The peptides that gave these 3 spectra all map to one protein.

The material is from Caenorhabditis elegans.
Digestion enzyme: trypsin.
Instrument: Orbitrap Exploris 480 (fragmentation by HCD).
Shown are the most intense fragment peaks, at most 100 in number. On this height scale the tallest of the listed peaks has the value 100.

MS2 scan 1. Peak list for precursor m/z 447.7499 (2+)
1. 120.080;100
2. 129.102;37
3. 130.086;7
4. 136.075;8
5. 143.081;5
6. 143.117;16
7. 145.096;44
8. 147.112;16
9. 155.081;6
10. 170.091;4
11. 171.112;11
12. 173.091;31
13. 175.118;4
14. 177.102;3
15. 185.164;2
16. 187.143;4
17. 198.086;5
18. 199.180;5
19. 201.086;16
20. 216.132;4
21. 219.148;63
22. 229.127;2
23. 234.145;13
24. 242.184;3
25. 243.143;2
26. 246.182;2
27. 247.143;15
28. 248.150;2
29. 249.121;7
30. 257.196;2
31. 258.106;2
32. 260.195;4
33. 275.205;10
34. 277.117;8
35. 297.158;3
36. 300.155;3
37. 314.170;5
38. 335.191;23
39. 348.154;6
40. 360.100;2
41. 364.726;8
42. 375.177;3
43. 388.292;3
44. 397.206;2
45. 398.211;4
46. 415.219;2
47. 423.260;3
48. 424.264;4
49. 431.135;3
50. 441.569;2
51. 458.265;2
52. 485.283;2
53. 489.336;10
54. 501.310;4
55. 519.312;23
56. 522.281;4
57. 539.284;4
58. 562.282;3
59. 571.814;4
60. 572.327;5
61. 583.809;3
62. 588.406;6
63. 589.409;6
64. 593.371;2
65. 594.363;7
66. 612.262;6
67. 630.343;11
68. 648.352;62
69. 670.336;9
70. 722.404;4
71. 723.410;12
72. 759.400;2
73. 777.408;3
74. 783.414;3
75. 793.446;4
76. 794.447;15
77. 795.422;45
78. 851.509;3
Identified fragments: [(147.11, "y1"), (234.15, "y2"), (335.19, "y3"), (519.31, "y5"), (648.35, "y6"), (795.42, "y7"), (398.21, "y7(2+)"), (247.14, "b2"), (129.10, "y1-H2O"), (130.09, "y1-NH3"), (216.13, "y2-H2O"), (630.34, "y6-H2O"), (777.41, "y7-H2O"), (219.15, "a2"), (173.09, "internal EA-CO"), (201.09, "internal EA"), (249.12, "internal FE-CO"), (277.12, "internal FE"), (314.17, "internal EAL"), (348.15, "internal FEA"), (415.22, "internal EALT"), (120.08, "imm. F")]
Top hit: VFEALTSK
Match confidence: confident, 99%

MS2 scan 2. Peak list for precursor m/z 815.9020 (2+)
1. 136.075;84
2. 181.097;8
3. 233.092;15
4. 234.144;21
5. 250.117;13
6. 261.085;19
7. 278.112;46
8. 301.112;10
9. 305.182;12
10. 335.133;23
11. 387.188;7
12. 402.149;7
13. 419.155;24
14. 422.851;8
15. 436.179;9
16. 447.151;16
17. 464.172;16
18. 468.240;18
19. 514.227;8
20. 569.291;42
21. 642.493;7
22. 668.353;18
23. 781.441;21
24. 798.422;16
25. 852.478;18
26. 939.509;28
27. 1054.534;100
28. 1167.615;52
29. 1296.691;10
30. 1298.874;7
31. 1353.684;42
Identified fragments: [(234.14, "y2"), (305.18, "y3"), (468.24, "y4"), (569.29, "y5"), (668.35, "y6"), (781.44, "y7"), (852.48, "y8"), (939.51, "y9"), (1054.53, "y10"), (1167.62, "y11"), (1353.68, "y13"), (278.11, "b2"), (335.13, "b3"), (464.17, "b4"), (261.09, "b2-NH3"), (447.15, "b4-NH3"), (250.12, "a2"), (436.18, "a4"), (301.11, "internal NGE"), (387.19, "internal IDSA"), (136.08, "imm. Y")]
Top hit: YNGEIDSALVTYASK
Match confidence: confident, 99%

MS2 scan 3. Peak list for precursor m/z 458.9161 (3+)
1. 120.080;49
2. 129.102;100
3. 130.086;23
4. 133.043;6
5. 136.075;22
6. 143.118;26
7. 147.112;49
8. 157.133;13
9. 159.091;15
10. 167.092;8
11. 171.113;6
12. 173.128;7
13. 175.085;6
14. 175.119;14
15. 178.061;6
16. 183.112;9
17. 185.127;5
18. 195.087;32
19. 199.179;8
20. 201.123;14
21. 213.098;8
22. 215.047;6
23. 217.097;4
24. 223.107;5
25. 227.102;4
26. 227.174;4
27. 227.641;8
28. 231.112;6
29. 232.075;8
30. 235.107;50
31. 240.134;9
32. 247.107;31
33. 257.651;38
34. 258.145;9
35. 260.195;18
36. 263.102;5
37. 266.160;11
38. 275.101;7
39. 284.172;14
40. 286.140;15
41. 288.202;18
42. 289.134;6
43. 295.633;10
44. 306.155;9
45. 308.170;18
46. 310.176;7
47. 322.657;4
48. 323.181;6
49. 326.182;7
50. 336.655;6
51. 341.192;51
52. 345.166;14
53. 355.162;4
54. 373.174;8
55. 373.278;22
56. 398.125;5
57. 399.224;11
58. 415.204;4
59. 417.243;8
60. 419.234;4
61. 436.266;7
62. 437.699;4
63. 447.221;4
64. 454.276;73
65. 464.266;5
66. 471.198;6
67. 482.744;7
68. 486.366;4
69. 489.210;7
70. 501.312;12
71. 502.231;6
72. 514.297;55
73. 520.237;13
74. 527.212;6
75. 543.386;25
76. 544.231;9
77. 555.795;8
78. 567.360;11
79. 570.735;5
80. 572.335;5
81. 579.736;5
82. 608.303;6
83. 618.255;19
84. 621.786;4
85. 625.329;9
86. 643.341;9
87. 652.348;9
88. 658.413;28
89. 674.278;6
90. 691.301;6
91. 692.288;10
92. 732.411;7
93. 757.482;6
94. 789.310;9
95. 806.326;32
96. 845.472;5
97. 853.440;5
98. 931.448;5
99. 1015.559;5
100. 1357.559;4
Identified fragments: [(147.11, "y1"), (260.20, "y2"), (373.28, "y3"), (486.37, "y4"), (543.39, "y5"), (658.41, "y6"), (757.48, "y7"), (1015.56, "y9"), (572.34, "y10(2+)"), (652.35, "y11(2+)"), (232.08, "b2"), (489.21, "b4"), (618.26, "b5"), (129.10, "y1-H2O"), (130.09, "y1-NH3"), (643.34, "y11-H2O(2+)"), (471.20, "b4-H2O"), (133.04, "imm. C(cam)")]
Top hit: AC[+57.0215]KEEVDGILLK
Match confidence: confident, 99%

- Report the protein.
  C3H1-type domain-containing protein (rbm-26, A0A2K5ATS7).

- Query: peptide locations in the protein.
  VFEALTSK (69-76), YNGEIDSALVTYASK (402-416), ACKEEVDGILLK (556-567).

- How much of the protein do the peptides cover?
  Of 721 residues, they cover 35 (5%).